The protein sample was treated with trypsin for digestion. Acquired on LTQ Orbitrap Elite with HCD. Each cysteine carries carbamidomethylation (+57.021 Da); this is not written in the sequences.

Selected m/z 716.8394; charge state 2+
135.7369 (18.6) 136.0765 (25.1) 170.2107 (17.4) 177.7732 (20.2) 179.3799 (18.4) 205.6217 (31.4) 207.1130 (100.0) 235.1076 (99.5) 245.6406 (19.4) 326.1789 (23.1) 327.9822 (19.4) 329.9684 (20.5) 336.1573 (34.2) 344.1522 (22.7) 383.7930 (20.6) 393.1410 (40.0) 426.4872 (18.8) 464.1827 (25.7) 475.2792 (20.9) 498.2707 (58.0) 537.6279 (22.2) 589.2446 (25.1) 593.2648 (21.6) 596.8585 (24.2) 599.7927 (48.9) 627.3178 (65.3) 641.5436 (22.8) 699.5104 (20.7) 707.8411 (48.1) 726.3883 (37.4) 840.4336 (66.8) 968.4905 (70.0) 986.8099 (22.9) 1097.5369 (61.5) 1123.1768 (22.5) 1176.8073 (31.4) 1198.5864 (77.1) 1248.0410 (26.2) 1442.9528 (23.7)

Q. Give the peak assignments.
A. 136.0765 Imm-Y, 207.1130 a2, 235.1076 b2, 336.1573 b3, 498.2707 y5, 593.2648 b5, 599.7927 y11²⁺, 627.3178 y6, 707.8411 p-H2O²⁺, 726.3883 y7, 840.4336 y8, 968.4905 y9, 1097.5369 y10, 1198.5864 y11

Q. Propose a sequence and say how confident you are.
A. AYTEQNVETAHVA - high, 99%